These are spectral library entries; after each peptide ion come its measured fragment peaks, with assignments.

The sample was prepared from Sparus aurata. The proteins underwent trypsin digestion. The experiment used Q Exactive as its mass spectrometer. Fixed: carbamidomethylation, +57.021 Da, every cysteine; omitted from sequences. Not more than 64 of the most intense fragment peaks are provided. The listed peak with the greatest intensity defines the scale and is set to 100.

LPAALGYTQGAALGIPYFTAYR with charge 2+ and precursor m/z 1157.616
169.097 (12.2)(int. PA)  175.119 (10.4)(y1)  176.145 (3.9)  182.870 (5.5)  183.149 (6.4)(a2)
186.087 (4.2)(int. QG)  211.144 (7.3)(b2)  240.134 (43.4)(int. PAA)  267.275 (5.4)  282.180 (8.5)(b3)
306.701 (3.8)  325.224 (23.7)(a4)  334.176 (5.6)(int. LGY)  338.181 (4.6)(y2)  353.217 (39.7)(b4)
360.882 (4.1)  382.247 (4.5)  410.239 (13.9)(int. PAALG)  424.217 (5.0)  438.306 (13.1)(a5)
466.302 (11.2)(b5)  510.266 (5.5)(y4)  545.308 (6.4)  573.301 (13.2)(int. PAALGY)  657.334 (5.2)(y5)
658.392 (8.1)(a7)  686.385 (8.5)(b7)  787.431 (6.2)(b8)  917.450 (100.0)(y7)  930.460 (6.8)
1001.501 (6.0)  1031.528 (5.7)  1058.599 (6.5)  1087.554 (47.7)(y9)  1101.559 (6.7)
1116.597 (6.0)  1200.636 (22.2)(y10)  1271.685 (24.5)(y11)  1342.715 (11.9)(y12)  1399.736 (36.1)(y13)
1400.736 (37.6)(y13 isotope)  1445.742 (5.1)  1527.803 (23.3)(y14)  1628.846 (36.0)(y15)  1791.910 (15.8)(y16)
1848.918 (36.9)(y17)  1962.018 (9.8)(y18)  2105.113 (9.3)  2362.305 (5.4)
Probability correct: 99%